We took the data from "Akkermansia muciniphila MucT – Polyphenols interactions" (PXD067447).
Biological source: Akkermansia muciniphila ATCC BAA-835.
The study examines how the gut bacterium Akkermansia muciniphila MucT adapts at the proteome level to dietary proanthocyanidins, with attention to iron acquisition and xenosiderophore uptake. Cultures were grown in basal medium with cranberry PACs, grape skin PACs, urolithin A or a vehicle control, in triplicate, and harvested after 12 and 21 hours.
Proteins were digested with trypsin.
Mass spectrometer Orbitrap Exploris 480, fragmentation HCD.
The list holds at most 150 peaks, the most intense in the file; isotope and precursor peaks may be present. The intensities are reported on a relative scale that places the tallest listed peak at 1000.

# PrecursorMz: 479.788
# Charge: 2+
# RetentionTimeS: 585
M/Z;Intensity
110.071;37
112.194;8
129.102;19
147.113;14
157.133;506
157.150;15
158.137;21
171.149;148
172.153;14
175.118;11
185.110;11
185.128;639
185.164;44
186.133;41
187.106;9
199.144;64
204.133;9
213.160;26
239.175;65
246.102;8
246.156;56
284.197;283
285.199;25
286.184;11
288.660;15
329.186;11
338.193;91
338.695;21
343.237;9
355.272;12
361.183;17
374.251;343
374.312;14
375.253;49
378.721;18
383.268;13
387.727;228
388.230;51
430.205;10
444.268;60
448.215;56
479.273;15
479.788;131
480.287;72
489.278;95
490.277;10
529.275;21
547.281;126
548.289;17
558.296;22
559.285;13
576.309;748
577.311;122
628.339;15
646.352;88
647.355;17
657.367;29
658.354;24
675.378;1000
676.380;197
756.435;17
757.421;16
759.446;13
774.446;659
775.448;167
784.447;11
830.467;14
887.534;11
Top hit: ALVVSDARK (0.99)
Calculated mass: 957.5607 Da; Intensity explained: 90%; Backbone bonds with an ion: 7 of 8; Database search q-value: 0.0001; Protein's organism: Akkermansia muciniphila; Residues whose order the peaks leave open: A7-R8
Fragment ions: 675.378 y6, 576.309 y5, 774.446 y7, 185.128 b2, 157.133 a2, 374.251 y3, 284.197 b3, 387.727 y7²⁺, 676.380 y6+i, 775.448 y7+i, 171.149 int. VV-CO, 479.788 precursor²⁺, 577.311 y5+i, 489.278 y4, 338.193 y6²⁺, 480.287 precursor²⁺+i, 199.144 int. VV, 444.268 y8²⁺, 388.230 y7²⁺+i, 375.253 y3+i, 185.164 int. LV-CO, 186.133 b2+i, 657.367 y6-H2O, 213.160 int. LV, 285.199 b3+i, 658.354 y6-NH3, 558.296 y5-H2O, 158.137 a2+i, 338.695 y6²⁺+i, 129.102 y1-H2O, 378.721 y7-H2O²⁺, 756.435 y7-H2O, 757.421 y7-NH3, 288.660 y5²⁺, 172.153 int. VV-CO+i, 147.113 y1, 559.285 y5-NH3, 383.268 b4, 355.272 a4, 887.534 y8, 286.184 y2-NH3, 329.186 y6-H2O²⁺, 490.277 y4+i, 430.205 int. SDAR, 187.106 int. VS